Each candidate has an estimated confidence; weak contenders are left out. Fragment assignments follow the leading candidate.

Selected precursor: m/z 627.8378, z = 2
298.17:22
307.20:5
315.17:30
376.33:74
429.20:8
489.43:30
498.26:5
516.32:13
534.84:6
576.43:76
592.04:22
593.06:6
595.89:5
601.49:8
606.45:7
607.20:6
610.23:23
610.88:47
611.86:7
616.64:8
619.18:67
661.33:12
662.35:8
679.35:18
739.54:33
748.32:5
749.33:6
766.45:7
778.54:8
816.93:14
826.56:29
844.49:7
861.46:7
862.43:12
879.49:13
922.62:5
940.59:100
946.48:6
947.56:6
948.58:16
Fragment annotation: y1+ +K(+229.16) 376.33 | y2+ +I 489.43 | y3+ +S 576.43 | y4+ +Y 739.54 | y5+ +S 826.56 | y6+ +N 940.59 | y7++ +Q 534.84 | b2+ +WQ 315.17 | b3+ +N 429.20 | b4+ +S 516.32 | b5+ +Y 679.35 | b6+ +S 766.45 | b7+ +I 879.49 | y6-H2O+ 922.62 | b2-NH3+ 298.17 | b4-H2O+ 498.26 | b5-H2O+ 661.33 | b6-H2O+ 748.32 | b6-NH3+ 749.33 | b7-H2O+ 861.46 | b7-NH3+ 862.43 | p-H2O++ 619.18
Call: WQNSYSIK(+229.16), probability 99%
Mods: a TMT 6/10/11-plex tag on K8; Formula: C55[13C]4H88N13[15N]O16; Monoisotopic mass: 1253.6607 Da; Explained intensity: 74%; Precursor neutral mass: 1253.661 Da; Order not fixed by the main ion series: none

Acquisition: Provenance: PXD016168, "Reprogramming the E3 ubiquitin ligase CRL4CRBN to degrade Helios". The analysed material came from Homo sapiens. Recorded for this sample: run type: fraction series; strain: Jurkat; material: cells; health: T-cell acute lymphoblastic leukemia cell line; time: 4 hours; tmt channels: vehicle (DMSO) x3, ALV1 1 µM, ALV2 1 µM; fraction: 12. The protease here was trypsin. Fragmentation by CID; spectra measured on Orbitrap Fusion Lumos. Expect fragment mass errors of up to 0.5 m/z.